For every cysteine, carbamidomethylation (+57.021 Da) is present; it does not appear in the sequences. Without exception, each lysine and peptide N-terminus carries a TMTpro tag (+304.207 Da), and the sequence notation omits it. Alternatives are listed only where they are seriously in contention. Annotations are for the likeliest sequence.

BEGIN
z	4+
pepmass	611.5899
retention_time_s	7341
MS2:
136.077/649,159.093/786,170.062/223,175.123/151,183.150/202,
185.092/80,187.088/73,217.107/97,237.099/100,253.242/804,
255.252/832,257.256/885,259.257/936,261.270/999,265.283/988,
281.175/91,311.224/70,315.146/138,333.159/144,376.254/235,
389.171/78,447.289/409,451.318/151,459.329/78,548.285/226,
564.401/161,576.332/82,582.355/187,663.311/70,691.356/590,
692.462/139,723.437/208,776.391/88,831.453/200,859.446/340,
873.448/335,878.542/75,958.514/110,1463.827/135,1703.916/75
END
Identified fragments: 136.08 = Y immonium; 376.25 = b1; 447.29 = b2; 548.29 = y4; 582.36 = a3; 663.31 = y5; 723.44 = b4; 776.39 = y6; 873.45 = y7; 1463.83 = y10; 1703.92 = y12-NH3
Candidate sequences:
1) AAYLQETGKPLDEMLR, 0.99
Modifications: only the fixed ones | Error: -5.4 ppm | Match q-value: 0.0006

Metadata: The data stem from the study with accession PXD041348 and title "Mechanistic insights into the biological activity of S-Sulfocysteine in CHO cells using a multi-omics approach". The sample originates from Cricetulus griseus. Conditions of this sample: run type: fraction series; strain: CHO-K1 GS; material: cells; extract: tryptic peptides, high pH reversed-phase fraction; fraction: fraction 3. The protease used was trypsin. Spectrometer: timsTOF Pro.